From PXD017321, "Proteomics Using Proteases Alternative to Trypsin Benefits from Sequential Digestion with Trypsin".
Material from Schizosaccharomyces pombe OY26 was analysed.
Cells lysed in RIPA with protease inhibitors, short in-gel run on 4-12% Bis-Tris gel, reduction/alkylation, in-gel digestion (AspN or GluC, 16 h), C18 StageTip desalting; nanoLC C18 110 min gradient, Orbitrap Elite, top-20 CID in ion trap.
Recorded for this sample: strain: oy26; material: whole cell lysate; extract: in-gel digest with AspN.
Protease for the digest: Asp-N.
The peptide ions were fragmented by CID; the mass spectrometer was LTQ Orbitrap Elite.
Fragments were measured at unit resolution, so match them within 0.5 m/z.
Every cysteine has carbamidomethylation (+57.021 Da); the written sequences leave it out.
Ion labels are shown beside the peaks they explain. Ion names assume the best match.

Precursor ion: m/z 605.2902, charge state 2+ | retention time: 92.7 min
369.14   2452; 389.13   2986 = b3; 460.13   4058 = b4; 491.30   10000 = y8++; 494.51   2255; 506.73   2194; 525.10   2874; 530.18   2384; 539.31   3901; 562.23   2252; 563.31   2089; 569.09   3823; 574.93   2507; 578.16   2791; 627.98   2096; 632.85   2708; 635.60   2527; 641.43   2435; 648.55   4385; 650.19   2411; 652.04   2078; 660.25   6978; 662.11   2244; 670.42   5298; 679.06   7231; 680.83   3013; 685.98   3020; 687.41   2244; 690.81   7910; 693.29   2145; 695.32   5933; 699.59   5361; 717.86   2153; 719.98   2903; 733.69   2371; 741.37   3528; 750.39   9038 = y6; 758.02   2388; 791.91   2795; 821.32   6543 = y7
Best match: DLCAFPSFPR
Assignment confidence: 0.90
Formula: C55H80N14O15S; Explained intensity: 22%; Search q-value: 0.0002; Protein match: Protein transport protein sec24 (sec24, Q9UUI5); Protein positions: 599-608; Protein's organism: Schizosaccharomyces pombe; Precursor neutral mass: 1208.566 Da; Order not shown by the fragments: D1-L2, F5-R10